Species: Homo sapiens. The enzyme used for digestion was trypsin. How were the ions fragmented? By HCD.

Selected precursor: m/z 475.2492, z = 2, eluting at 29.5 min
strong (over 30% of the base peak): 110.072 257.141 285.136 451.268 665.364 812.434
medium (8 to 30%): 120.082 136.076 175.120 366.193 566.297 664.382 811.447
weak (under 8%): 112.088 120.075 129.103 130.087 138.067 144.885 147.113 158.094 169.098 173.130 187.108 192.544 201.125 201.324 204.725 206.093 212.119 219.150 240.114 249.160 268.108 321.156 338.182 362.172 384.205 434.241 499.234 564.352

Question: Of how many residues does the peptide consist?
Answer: Its length is 7 residues.

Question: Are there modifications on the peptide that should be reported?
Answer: Affirmative: deamidation on N4.

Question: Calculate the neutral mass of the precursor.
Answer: Using (m/z − 1.00728) × 2, the mass is 948.484 Da.

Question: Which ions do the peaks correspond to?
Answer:
110.072,imm. H
812.434,y6
665.364,y5
257.141,a2
285.136,b2
451.268,y3
175.120,y1
566.297,y4
136.076,imm. Y
120.082,imm. F
366.193,b3-18
499.234,b4
321.156,y2-17
362.172,internal-FVN(deam)
338.182,y2
158.094,y1-17
384.205,b3
434.241,y3-17
112.088,imm. R-17

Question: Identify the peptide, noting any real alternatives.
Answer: HFVN(deam)LYR
Confidence: 99%

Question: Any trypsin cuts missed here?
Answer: No missed sites.